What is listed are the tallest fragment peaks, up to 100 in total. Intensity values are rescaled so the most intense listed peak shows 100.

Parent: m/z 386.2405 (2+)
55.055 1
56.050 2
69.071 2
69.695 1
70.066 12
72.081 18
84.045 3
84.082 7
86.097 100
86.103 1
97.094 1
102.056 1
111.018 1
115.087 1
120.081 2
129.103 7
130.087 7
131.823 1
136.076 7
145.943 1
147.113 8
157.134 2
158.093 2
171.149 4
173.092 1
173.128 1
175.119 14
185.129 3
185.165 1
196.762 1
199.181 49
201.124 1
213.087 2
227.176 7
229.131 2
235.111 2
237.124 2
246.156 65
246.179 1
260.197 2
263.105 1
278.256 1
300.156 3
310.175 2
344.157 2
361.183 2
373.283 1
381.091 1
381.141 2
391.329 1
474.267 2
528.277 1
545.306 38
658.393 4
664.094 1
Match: IIAIDAR (confidence 50%); or LLALDAR (confidence 50%)
Peak annotations (top candidate): 175.119 -> y1, 246.156 -> y2, 361.183 -> y3, 474.267 -> y4, 545.306 -> y5, 658.393 -> y6, 227.176 -> b2, 158.093 -> y1-17, 229.131 -> y2-17, 344.157 -> y3-17, 528.277 -> y5-17, 199.181 -> a2, 157.134 -> int IA-28, 185.129 -> int IA, 300.156 -> int AID, 86.097 -> imm(L/I)

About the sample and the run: Protein digestion was performed with trypsin. Tandem mass spectra were obtained on Q Exactive HF by means of HCD fragmentation.